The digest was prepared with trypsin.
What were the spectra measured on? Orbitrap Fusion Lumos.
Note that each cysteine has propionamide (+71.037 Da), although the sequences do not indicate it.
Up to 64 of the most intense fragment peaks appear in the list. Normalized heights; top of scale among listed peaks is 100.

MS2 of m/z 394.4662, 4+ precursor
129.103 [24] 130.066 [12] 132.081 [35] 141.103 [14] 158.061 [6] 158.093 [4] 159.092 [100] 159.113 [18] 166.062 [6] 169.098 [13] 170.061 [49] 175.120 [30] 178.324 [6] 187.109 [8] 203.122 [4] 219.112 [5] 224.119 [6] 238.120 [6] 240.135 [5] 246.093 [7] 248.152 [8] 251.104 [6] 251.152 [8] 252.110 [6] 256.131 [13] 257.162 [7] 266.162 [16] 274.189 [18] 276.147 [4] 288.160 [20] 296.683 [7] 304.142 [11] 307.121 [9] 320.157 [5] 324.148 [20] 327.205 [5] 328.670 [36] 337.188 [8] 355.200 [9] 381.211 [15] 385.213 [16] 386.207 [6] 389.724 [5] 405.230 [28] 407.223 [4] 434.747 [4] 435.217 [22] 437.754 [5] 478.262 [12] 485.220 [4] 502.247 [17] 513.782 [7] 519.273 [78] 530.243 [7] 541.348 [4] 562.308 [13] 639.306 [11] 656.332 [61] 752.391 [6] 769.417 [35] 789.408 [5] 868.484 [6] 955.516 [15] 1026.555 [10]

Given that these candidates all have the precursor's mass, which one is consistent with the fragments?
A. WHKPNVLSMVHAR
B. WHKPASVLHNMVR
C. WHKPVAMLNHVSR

WHKPASVLHNMVR, candidate B. Tally of matched b and y ions: 6 for A, 16 for B and 5 for C.

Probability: 99%
Assigned peaks:
141.10 int(PA-28)
158.09 y1-17
159.09 immonium W
159.11 int(SV-28)
169.10 int(PA)
175.12 y1
187.11 int(SV)
238.12 int(PAS-18)
246.09 int(NM)
251.15 int(LH)
252.11 int(HN)
256.13 int(PAS)
257.16 y2-17
266.16 int(HK)
274.19 y2
320.16 y5-17^2
324.15 b2
328.67 y5^2
355.20 int(PASV)
385.21 y6^2
405.23 y3
434.75 y7^2
435.22 b3-17
478.26 y8^2
502.25 y4-17
513.78 y9^2
519.27 y4
562.31 y10^2
639.31 y5-17
656.33 y5
752.39 y6-17
769.42 y6
789.41 b7-17
868.48 y7
955.52 y8
1026.56 y9